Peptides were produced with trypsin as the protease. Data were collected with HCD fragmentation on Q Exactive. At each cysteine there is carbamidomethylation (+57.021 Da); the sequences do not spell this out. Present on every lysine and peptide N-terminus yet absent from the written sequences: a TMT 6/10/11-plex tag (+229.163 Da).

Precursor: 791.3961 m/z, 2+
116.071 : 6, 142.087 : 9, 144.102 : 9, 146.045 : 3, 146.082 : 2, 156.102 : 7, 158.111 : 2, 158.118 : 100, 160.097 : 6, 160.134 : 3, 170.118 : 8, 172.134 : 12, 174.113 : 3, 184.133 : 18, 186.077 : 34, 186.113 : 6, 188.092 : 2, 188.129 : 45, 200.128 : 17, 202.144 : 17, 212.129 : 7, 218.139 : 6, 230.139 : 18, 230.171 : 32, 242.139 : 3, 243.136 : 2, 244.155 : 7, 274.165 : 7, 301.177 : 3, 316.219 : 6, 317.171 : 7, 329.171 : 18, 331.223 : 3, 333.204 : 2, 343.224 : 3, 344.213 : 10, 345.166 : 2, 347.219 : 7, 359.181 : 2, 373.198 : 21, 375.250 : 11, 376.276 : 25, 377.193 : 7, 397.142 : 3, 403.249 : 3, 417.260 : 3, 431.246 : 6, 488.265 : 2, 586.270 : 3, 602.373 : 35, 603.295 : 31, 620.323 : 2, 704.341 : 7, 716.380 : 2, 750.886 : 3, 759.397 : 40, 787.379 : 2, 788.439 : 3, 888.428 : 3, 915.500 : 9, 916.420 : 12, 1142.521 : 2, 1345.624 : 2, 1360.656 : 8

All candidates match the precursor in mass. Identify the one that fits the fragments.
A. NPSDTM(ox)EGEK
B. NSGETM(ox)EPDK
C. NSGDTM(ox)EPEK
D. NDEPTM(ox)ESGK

Answer: C
A count of matched b and y ions gives 2 for A, 4 for B, 7 for C and 2 for D.

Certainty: firm, 99%
Peak identities: y(1) at 376.28; y(3) at 602.37; b(1) at 344.21; b(2) at 431.25; b(3) at 488.27; b(4) at 603.30; b(5) at 704.34; y(6)-CH4SO at 915.50; b(4)-NH3 at 586.27; b(6)-CH4SO at 787.38; b(7)-CH4SO at 916.42; b(9)-CH4SO at 1142.52; a(1) at 316.22; a(2) at 403.25; p-CH4SO^2+ at 759.40; intact tag at 230.17